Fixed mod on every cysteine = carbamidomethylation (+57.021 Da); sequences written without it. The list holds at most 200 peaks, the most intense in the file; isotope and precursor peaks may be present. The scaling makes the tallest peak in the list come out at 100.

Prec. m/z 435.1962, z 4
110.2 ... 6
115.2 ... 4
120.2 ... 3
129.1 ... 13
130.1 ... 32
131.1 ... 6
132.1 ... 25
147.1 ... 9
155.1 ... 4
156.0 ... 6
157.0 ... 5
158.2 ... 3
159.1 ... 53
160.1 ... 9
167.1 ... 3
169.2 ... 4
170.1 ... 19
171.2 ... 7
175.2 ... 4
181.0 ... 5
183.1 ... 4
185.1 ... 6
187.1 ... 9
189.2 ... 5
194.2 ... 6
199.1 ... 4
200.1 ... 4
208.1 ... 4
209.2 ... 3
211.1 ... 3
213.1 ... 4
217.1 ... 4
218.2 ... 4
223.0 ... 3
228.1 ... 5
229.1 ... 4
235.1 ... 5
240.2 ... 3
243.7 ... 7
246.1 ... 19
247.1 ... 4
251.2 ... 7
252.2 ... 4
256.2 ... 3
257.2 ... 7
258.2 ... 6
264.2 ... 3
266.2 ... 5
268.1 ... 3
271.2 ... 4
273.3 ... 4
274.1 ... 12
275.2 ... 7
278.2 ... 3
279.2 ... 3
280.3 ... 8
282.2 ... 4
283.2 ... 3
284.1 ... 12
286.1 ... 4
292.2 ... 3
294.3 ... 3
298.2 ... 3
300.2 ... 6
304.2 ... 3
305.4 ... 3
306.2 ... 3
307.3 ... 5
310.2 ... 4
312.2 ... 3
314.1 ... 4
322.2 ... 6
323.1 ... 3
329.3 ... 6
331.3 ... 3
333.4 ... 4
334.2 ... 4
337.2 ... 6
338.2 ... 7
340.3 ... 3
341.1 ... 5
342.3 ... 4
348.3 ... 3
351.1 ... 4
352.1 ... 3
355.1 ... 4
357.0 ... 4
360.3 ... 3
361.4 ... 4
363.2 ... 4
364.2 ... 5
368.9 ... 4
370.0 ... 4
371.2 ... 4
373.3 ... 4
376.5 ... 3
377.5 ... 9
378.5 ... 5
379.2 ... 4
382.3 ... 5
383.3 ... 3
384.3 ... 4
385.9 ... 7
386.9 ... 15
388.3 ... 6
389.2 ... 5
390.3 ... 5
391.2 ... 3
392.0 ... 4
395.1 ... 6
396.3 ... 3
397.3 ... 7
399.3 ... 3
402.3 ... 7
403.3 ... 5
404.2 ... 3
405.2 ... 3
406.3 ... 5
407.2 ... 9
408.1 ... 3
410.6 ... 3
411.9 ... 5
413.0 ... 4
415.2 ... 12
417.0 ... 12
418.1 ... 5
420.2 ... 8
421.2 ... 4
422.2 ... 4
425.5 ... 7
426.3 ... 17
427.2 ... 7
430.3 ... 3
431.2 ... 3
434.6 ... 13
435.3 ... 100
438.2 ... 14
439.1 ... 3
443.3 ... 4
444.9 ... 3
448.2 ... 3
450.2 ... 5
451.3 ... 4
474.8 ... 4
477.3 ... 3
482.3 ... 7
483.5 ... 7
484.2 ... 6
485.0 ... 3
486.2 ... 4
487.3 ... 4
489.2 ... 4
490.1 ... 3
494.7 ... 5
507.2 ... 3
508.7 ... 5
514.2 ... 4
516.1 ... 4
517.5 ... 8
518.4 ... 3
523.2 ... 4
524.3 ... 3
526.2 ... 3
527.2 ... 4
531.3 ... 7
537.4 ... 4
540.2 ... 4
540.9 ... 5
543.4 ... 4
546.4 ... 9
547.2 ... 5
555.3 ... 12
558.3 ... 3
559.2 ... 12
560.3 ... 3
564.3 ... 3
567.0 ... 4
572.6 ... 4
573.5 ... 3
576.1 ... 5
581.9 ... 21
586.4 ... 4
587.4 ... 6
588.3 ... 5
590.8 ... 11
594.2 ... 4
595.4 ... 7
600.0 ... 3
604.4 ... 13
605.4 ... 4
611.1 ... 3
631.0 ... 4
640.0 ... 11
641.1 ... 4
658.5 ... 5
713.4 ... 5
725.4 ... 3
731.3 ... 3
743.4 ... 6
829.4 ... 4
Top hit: WSWAGALHHSS[+79.9663]PGHK [85%]; or WSWAGALHHS[+79.9663]SPGHK [10%]
Elemental formula: C76H105N24O22P
Share of listed intensity explained: 17%
Backbone bonds with an ion: 8 of 14
Species: Homo sapiens
Measured neutral mass: 1736.756 Da
Residues whose order the peaks leave open: W1-S2, G5-H8, H9-S11
Peak assignments for the first candidate:
110.2 H immonium
130.1 y1-17
147.1 y1
159.1 W immonium
246.1 a2
274.1 b2
284.1 y2
341.1 y3
415.2 y7^2
438.2 y4
439.1 y4+i
507.2 y5-98
604.4 y11^2
640.0 y12^2
829.4 y7

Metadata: Material from Homo sapiens was analysed. Recorded for this sample: material: fresh frozen brain tissue; clinical group: normal brain. Mass spectrometer used: Orbitrap Fusion Lumos. Fragments were measured at unit resolution, so match them within 0.5 m/z.